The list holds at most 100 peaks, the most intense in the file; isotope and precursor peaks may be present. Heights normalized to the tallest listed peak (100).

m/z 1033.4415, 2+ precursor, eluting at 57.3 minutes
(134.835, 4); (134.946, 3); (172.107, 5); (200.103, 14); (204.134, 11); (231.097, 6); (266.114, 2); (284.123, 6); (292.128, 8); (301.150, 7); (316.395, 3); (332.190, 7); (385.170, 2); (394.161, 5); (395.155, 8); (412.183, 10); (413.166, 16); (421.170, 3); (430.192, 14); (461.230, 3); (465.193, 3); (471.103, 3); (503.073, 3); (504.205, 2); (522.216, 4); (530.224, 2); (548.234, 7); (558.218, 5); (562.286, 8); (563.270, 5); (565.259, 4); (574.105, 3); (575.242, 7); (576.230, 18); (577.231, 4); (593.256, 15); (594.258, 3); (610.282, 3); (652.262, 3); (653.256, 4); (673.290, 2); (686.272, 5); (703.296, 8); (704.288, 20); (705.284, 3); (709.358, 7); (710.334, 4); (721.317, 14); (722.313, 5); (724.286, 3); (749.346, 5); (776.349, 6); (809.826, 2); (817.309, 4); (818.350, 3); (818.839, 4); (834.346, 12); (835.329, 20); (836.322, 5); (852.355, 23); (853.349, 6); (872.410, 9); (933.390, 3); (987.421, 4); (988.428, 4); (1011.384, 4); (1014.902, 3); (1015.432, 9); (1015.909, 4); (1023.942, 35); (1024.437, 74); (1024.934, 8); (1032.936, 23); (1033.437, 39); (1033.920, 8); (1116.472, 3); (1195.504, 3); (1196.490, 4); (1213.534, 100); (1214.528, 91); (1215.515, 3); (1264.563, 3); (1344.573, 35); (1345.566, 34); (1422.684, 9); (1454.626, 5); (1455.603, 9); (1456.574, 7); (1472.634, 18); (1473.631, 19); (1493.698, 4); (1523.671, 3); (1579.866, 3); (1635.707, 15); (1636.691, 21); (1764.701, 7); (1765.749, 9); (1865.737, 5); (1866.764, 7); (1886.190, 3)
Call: QATEYQMPEDYFTEQGK via the M+1 peak
Certainty: 90%
Other candidates: none
Chemical formula: C90H129N21O33S
Theoretical neutral mass: 2063.8782 Da
Matched intensity: 72%
Bonds covered: 13 of 16
Protein's organism: Schizosaccharomyces pombe
Neutral mass: 2064.868 Da (M+1 peak)
Interpreted peaks:
ion	m/z
y10	1213.534
y10 isotope	1214.528
precursor-NH3 2+	1024.437
precursor-H2O 2+	1023.942
y11	1344.573
y11 isotope	1345.566
b7	852.355
b7-NH3	835.329
b6-NH3	704.288
y12 isotope	1473.631
b5-NH3	576.230
y12	1472.634
b4-NH3	413.166
y13	1635.707
b5	593.256
b2	200.103
b4	430.192
b6	721.317
b7-H2O	834.346
y2	204.134
b4-H2O	412.183
y7	872.410
y12-NH3	1455.603
b6-H2O	703.296
precursor-NH3 2+ isotope	1024.934
y5	562.286
int YQ	292.128
b3	301.150
y6	709.358
b5-H2O	575.242
y3	332.190
b3-NH3	284.123
int TE	231.097
int TEY	394.161
a2	172.107
y12-H2O	1454.626
y10-NH3	1196.490
a5	565.259
b5-NH3 isotope	577.231
int TEYQ	522.216
y15 2+	933.390
int PEDYF	652.262
y4	461.230
y13 2+	818.350
y10-H2O	1195.504
int EYQ	421.170
y9	1116.472
b5 isotope	594.258
y13-NH3 2+	809.826

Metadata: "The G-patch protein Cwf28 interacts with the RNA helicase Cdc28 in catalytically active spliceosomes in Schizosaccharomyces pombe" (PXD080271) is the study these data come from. The sample derives from Schizosaccharomyces pombe. Sample details: strain: h- cwf28-TAP::KanMX4; genotype: Cwf28 C-terminally TAP-tagged; material: tandem affinity purification eluate from cells; treatment: bait: Cwf28-TAP; medium: YE + 5S, 32 °C; extract: tandem affinity purification, tryptic digest. The proteins were cleaved with trypsin. For these measurements the instrument was LTQ Orbitrap Elite and fragmentation was done by HCD.